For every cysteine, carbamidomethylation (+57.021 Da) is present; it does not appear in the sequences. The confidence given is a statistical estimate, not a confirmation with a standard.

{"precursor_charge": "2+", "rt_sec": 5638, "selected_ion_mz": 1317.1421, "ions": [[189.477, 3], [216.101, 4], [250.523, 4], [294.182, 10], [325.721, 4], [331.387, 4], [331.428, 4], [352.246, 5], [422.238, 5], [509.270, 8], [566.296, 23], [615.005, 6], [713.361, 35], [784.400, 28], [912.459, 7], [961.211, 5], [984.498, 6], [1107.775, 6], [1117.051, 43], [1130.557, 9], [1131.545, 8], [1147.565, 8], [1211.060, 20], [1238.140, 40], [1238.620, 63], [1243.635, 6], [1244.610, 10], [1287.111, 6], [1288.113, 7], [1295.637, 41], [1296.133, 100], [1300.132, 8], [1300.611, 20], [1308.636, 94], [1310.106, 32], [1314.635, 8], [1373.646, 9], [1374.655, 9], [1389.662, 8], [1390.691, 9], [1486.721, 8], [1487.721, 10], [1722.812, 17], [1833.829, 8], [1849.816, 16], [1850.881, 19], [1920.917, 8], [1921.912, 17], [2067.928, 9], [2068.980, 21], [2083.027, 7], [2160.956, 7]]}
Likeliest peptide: [Carbamyl]-DIEPRTTYQIENFAQAFGSQFK
ID confidence: 0.99
Elemental formula: C118H173N31O38; Theoretical neutral mass: 2632.2558 Da; Matched intensity: 44%; Cleavages seen: 13 of 21; Measured neutral mass: 2632.270 Da
Ion assignments: 294.182 y2 | 422.238 y3 | 509.270 y4 | 566.296 y5 | 713.361 y6 | 784.400 y7 | 912.459 y8 | 1117.051 y19++ | 1130.557 y10 | 1238.140 y21++ | 1244.610 y11 | 1308.636 parent-NH3++ | 1373.646 y12 | 1374.655 y12 iso1 | 1389.662 b11 | 1486.721 y13 | 1487.721 y13 iso1 | 1920.917 b16 | 1921.912 b16 iso1

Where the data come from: Species of origin: Homo sapiens. Experimental condition: strain: U2OS; extract: His10-SUMO-2 conjugate purification (denaturing). Peptides were generated by digestion with trypsin. Frag. method: HCD.